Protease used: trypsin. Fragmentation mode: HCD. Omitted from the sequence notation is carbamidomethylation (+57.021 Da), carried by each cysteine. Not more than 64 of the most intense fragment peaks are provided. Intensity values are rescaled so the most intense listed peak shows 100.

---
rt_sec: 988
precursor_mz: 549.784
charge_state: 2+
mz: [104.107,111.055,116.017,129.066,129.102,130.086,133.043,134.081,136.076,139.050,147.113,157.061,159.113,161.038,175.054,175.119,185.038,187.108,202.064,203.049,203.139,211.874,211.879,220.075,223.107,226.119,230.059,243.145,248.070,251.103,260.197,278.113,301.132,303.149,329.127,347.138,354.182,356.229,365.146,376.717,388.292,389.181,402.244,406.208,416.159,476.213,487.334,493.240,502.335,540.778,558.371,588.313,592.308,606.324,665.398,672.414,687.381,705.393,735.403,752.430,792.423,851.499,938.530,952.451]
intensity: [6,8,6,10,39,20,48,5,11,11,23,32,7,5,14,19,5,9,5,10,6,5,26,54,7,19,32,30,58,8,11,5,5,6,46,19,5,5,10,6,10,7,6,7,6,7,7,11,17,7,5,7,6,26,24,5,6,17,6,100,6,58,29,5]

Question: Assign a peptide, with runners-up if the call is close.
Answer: CSVSYNKIK (0.99)

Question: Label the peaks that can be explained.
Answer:
147.113,y_1
260.197,y_2
388.292,y_3
502.335,y_4
665.398,y_5
752.430,y_6
376.717,y_6 2+
851.499,y_7
938.530,y_8
248.070,b_2
347.138,b_3
952.451,b_8
129.102,y_1-H2O
130.086,y_1-NH3
735.403,y_6-NH3
230.059,b_2-H2O
329.127,b_3-H2O
416.159,b_4-H2O
133.043,a_1
220.075,a_2
540.778,precursor-H2O 2+
159.113,internal-SV-CO
187.108,internal-SV
223.107,internal-SY-CO
243.145,internal-NK
251.103,internal-SY
278.113,internal-YN
356.229,internal-NKI
365.146,internal-SYN
406.208,internal-YNK
493.240,internal-SYNK
136.076,imm(Y)